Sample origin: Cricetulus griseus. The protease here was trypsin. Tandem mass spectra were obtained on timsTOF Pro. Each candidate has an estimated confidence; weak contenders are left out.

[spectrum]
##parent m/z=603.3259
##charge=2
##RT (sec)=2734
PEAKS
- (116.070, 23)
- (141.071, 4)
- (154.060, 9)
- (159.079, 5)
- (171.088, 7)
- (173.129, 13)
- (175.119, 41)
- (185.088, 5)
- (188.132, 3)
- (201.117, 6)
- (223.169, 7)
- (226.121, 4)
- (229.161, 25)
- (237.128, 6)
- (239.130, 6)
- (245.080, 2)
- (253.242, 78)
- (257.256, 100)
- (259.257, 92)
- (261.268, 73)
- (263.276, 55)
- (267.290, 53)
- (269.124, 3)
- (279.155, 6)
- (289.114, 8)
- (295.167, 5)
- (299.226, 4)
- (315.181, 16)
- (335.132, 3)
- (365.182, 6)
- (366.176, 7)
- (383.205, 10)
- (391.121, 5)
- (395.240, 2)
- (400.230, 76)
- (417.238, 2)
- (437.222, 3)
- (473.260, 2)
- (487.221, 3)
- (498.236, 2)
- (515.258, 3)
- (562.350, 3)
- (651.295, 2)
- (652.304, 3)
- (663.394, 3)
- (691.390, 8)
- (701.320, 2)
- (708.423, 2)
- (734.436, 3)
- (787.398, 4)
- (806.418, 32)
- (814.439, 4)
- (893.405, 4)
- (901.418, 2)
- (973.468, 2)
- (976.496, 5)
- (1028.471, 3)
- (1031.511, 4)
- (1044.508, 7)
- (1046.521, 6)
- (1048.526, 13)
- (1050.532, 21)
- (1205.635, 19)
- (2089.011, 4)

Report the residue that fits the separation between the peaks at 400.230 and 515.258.
The spacing of 115.028 matches aspartate (D), whose residue mass is 115.027.

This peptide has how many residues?
8 residues long.

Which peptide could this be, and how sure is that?
  (tmtpro)-SLGEDPQR (confident)

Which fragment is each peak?
400.230: y3
175.119: y1
806.418: b5
1205.635: precursor
383.205: y3-NH3
691.390: b4
663.394: a4
562.350: b3
515.258: y4
498.236: y4-NH3
701.320: y6

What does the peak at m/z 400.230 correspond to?
Ion: y3. m/z: 400.230. Corresponds to the last 3 residues (PQR), charge 1+.

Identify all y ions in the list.
y1, y3, y4 and y6.

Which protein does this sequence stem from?
GTP cyclohydrolase 1 (Gch1, G3H7B8), residues 79 to 86.